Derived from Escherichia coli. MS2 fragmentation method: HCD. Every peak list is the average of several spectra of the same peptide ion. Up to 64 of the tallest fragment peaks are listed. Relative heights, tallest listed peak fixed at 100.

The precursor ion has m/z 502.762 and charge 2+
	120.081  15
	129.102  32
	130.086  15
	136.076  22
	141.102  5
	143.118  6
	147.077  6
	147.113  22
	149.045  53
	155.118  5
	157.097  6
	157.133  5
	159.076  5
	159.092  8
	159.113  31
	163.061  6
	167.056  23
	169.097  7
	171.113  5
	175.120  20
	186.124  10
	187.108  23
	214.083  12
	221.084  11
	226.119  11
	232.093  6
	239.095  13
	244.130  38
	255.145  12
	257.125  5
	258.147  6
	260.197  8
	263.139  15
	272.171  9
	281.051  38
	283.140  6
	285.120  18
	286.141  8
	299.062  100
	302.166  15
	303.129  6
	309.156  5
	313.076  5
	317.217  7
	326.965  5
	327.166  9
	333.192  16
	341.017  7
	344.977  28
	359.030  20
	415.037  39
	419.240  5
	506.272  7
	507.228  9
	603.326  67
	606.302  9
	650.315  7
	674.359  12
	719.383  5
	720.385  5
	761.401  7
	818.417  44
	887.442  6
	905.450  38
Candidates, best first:
  VSGSAPSFPR, 99%
Formula: C44H69N13O14
Calculated monoisotopic mass: 1003.5087 Da
Share of listed intensity explained: 38%
Bonds covered: 9 of 9
Matched peaks: imm(F) 120.081 | a2 159.113 | b2-H2O 169.097 | y1 175.120 | b2 187.108 | SGS-H2O internal 214.083 | b3-H2O 226.119 | SGS internal 232.093 | b3 244.130 | y2-NH3 255.145 | y2 272.171 | y5^2 302.166 | SGSA internal 303.129 | y3 419.240 | y4 506.272 | y5 603.326 | y6 674.359 | y7 761.401 | y8 818.417 | y9-H2O 887.442 | y9 905.450